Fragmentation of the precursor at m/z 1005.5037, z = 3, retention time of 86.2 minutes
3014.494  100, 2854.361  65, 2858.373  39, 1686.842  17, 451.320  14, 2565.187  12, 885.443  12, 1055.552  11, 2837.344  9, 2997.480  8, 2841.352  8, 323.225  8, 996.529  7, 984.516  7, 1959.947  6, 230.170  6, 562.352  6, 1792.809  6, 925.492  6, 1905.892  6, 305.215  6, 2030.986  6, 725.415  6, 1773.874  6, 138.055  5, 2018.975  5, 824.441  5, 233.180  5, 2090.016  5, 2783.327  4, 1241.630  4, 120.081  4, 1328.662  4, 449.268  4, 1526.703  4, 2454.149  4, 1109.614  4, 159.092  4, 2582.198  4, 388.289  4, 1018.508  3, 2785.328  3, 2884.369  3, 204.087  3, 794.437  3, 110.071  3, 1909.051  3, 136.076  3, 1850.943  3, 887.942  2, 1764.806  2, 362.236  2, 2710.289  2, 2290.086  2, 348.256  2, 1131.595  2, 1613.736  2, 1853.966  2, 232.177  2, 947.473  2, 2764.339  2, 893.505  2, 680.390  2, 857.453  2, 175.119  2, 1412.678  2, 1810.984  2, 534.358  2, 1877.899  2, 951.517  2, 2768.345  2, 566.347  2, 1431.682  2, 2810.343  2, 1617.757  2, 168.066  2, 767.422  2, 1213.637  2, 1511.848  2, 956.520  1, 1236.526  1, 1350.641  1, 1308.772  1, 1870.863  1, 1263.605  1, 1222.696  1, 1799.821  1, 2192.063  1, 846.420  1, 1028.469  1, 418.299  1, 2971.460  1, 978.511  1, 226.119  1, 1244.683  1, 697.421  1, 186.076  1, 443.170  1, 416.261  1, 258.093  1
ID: unidentified
Measured neutral mass: 3013.489 Da

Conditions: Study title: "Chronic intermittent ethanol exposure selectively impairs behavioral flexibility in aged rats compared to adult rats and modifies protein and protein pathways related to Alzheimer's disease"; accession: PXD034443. The biological source of the sample is Rattus norvegicus. Recorded for this sample: material: hippocampus; time: aged (70 weeks old at start); tmt mix: ethanol gavage and water gavage rats; fraction: 12. The proteins had been digested by trypsin. MS/MS acquired on Q Exactive HF.